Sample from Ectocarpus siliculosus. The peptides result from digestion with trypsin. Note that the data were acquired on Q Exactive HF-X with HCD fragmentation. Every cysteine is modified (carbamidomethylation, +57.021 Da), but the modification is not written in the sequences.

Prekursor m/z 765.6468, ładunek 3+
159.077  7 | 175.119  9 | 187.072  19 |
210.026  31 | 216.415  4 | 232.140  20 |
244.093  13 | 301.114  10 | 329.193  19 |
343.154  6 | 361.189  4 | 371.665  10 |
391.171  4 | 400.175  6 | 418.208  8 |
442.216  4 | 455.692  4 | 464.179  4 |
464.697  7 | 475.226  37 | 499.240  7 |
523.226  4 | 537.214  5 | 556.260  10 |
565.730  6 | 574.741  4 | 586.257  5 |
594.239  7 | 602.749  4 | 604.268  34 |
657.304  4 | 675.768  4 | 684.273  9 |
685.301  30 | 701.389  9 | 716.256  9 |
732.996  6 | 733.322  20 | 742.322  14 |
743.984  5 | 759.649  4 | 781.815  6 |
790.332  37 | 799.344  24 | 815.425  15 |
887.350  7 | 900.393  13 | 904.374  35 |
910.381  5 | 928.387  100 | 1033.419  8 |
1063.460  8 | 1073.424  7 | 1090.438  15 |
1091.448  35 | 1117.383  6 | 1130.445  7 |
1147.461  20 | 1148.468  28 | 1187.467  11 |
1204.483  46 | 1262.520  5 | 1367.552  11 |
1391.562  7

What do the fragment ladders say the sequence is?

Precursor m/z 765.6468 at 3+ works out to 2293.919 Da neutral mass.

The y-ion series, read from the C-terminus, with a start of 19.018 (water plus a proton):
y1 175.119: +156.101 = R
y2 232.140: +57.021 = G
y? 418.208: +186.068 = a gap consistent with W, or A + D, or E + G
y? 475.226: +57.018 = G
y? 604.268: +129.042 = E
y? 790.332: +186.064 = a gap consistent with W, or A + D, or E + G
y? 904.374: +114.042 = N
y? 1033.419: +129.045 = E
y? 1090.438: +57.019 = G
y? 1147.461: +57.023 = G
y? 1204.483: +57.022 = G
y? 1367.552: +163.069 = Y
From the end of the y ladder to the whole peptide (MH+): 927.37 = a gap of unknown composition

b series | from N-terminus | start H+ (1.007):
b? 442.216: +441.209 = a gap of unknown composition
b? 499.240: +57.024 = G
b? 556.260: +57.020 = G
b? 685.301: +129.041 = E
b? 742.322: +57.021 = G
b? 799.344: +57.022 = G
b? 928.387: +129.043 = E
b? 1091.448: +163.061 = Y
b? 1148.468: +57.020 = G
b? 1262.520: +114.052 = possibly N, or G + G
b? 1391.562: +129.042 = E

So far the sequence reads {441.209}GGEGGEYGGGEN{186.064}EG{186.068}GR, with masses in place of the unread parts.

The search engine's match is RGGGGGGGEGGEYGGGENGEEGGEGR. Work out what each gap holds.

RGGGGG accounts for the 441.209 gap (calc. 441.208).
GE accounts for the 186.064 gap (calc. 186.064).
GE accounts for the 186.068 gap (calc. 186.064).
The whole peptide comes to 2293.918 Da, against 2293.919 measured.

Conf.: very strong
Fragment matches: 159.077 [internal GE-CO] | 175.119 [y1] | 187.072 [internal GE] | 232.140 [y2] | 244.093 [internal EN] | 301.114 [internal GEN] | 343.154 [b9++] | 371.665 [b10++] | 391.171 [b11-H2O++] | 400.175 [b11++] | 418.208 [y4] | 442.216 [b6] | 455.692 [b12-H2O++] | 464.697 [b12++] | 475.226 [y5] | 499.240 [b7] | 556.260 [b8] | 565.730 [b14-H2O++] | 574.741 [b14++] | 586.257 [y6-H2O] | 602.749 [y13++] | 604.268 [y6] | 657.304 [a9] | 675.768 [y14-NH3++] | 684.273 [y14++] | 685.301 [b9] | 742.322 [b10] | 759.649 [precursor-H2O+++] | 781.815 [b19++] | 790.332 [y8] | 799.344 [b11] | 887.350 [y9-NH3] | 900.393 [a12] | 904.374 [y9] | 910.381 [b12-H2O] | 928.387 [b12] | 1033.419 [y10] | 1063.460 [a13] | 1090.438 [y11] | 1091.448 [b13] | 1147.461 [y12] | 1148.468 [b14] | 1204.483 [y13] | 1262.520 [b16] | 1367.552 [y14] | 1391.562 [b17]